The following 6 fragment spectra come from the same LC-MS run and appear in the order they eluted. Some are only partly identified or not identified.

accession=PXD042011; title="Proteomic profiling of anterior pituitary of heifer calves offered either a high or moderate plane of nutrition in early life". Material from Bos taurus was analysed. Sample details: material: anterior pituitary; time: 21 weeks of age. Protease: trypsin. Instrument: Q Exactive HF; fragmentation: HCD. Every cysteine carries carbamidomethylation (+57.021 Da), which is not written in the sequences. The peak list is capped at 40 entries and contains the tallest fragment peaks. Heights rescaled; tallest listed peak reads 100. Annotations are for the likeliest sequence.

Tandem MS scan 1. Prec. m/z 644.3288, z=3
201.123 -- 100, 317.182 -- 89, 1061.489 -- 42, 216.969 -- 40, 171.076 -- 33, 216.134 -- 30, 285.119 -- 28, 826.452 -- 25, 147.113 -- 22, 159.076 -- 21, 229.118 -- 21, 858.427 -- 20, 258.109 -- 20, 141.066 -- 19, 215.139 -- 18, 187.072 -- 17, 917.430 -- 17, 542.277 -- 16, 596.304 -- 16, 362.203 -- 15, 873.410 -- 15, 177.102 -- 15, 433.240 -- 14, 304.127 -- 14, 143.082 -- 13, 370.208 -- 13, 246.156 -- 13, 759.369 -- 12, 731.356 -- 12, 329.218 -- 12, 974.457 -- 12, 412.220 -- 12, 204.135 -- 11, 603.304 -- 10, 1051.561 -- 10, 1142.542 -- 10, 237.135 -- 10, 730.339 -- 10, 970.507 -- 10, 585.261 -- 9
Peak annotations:
| m/z | ion |
|---|---|
| 216.134 | b2 |
| 147.113 | y1 |
| 858.427 | y14++ |
| 329.218 | b3 |
Rank 1: SKIEDIRLEQENEAEK
Chance of being right: 60%
Looks chimeric with: DISTNYYASQK (2+), giving b2 229.118, y3 362.203, y4 433.240, y5 596.304, y6 759.369, y7 873.410, y8 974.457, y9 1061.489

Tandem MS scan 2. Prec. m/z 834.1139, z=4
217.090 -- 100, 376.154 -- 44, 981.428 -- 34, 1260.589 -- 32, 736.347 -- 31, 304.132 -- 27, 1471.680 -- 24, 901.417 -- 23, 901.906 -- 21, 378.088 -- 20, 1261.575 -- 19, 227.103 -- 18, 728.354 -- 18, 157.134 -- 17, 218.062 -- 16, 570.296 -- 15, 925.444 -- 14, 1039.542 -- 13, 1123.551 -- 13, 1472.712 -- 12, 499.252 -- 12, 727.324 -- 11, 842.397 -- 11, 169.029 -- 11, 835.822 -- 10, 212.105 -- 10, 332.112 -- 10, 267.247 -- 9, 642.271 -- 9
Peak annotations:
| m/z | ion |
|---|---|
| 981.428 | y16++ |
| 1260.589 | y10 |
| 736.347 | y12++ |
| 1471.680 | y12 |
| 901.417 | y15++ |
| 728.354 | b9 |
| 570.296 | b7 |
| 925.444 | b12-H2O |
| 499.252 | b6 |
| 727.324 | y12-H2O++ |
| 842.397 | b11 |
Rank 1: TPGTAAASAGGTADDGACGCLPNPGTFEECHRK
Chance of being right: 90%
Chemical formula: C134H209N43O51S3
Backbone bonds with an ion: 8 of 32
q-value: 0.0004

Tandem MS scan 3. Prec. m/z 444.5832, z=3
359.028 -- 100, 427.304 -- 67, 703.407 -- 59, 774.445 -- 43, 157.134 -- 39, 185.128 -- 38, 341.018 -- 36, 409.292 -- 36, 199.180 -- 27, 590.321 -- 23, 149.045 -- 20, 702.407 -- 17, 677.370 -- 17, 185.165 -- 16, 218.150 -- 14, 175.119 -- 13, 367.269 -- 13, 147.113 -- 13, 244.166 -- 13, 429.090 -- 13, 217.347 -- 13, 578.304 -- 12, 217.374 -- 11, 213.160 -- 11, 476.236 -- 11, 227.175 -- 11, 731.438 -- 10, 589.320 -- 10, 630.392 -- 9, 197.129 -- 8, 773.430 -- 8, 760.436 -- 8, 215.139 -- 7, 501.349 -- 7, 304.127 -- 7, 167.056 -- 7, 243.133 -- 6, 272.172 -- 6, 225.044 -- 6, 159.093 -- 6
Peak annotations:
| m/z | ion |
|---|---|
| 199.180 | a2 |
| 147.113 | y1 |
| 227.175 | b2 |
| 731.438 | y6 |
| 630.392 | y5 |
| 501.349 | y4 |
Rank 1: LLENMTEVVRK
Chance of being right: 90%
Chemical formula: C57H102N16O18S
Backbone bonds with an ion: 5 of 10
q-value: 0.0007

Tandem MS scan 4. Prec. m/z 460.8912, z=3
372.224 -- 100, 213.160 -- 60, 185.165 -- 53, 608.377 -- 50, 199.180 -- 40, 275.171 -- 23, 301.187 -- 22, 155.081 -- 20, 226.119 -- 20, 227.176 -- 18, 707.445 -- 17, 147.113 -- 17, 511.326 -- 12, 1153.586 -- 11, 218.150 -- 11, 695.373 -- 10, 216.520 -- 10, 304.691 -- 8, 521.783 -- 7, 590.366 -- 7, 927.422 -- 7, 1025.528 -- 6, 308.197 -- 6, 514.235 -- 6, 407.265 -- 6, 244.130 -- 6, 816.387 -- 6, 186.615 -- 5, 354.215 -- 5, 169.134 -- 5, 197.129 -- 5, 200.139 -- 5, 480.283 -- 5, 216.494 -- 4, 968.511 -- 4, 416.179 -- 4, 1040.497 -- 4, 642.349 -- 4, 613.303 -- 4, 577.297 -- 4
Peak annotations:
| m/z | ion |
|---|---|
| 147.113 | y1 |
| 514.235 | b4 |
| 407.265 | y3 |
| 613.303 | b5 |
Rank 1: NRENVMDDFLK
Chance of being right: 90%
Chemical formula: C58H93N17O20S
Backbone bonds with an ion: 4 of 10
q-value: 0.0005
Looks chimeric with: IVVPPLPGK (2+), giving b2 213.160, y3 301.187, y5 511.326, y6 608.377, y7 707.445

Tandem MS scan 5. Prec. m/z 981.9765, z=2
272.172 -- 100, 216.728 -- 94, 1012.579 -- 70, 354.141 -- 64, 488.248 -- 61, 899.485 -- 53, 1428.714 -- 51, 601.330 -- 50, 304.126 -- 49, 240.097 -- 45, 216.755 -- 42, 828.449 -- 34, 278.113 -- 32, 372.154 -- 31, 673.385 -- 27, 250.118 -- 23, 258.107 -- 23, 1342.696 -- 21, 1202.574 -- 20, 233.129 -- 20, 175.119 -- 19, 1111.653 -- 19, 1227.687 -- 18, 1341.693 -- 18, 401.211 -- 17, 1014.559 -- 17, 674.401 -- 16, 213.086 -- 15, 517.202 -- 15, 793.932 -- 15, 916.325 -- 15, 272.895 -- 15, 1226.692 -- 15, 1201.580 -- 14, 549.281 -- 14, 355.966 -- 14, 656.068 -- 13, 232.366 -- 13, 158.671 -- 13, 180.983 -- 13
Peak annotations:
| m/z | ion |
|---|---|
| 272.172 | y2 |
| 1012.579 | y9 |
| 354.141 | b3-H2O |
| 488.248 | y4 |
| 899.485 | y8 |
| 1428.714 | y13 |
| 601.330 | y5 |
| 240.097 | b2-H2O |
| 828.449 | y7 |
| 278.113 | int. NY |
| 372.154 | b3 |
| 250.118 | int. NY-CO |
| 258.107 | b2 |
| 1342.696 | y12 iso1 |
| 175.119 | y1 |
| 1111.653 | y10 |
| 1227.687 | y11 iso1 |
| 1341.693 | y12 |
| 401.211 | y3 |
| 517.202 | b4-H2O |
| 1226.692 | y11 |
Rank 1: EQNYSDDVLANIISEPR
Chance of being right: 99%
Chemical formula: C83H131N23O32
Backbone bonds with an ion: 14 of 16
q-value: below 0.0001

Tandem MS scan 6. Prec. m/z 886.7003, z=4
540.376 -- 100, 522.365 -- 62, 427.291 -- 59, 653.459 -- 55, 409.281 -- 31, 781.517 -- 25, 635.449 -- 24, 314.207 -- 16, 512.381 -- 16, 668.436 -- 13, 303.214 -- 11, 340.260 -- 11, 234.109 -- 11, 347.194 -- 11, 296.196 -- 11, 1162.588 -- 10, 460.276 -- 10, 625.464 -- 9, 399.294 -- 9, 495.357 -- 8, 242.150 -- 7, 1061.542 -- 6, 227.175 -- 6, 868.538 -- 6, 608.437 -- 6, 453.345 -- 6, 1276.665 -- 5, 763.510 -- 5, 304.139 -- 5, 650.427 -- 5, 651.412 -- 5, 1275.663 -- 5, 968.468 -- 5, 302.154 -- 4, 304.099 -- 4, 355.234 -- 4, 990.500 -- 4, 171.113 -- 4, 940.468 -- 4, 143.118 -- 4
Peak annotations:
| m/z | ion |
|---|---|
| 1162.588 | y10 |
| 1061.542 | y9 |
| 1276.665 | y11 iso1 |
| 1275.663 | y11 |
| 968.468 | b17++ |
| 990.500 | y8 |
Rank 1: REELGFRPEFSASQLMGFSVLTAEDQETLKK
Chance of being right: 60%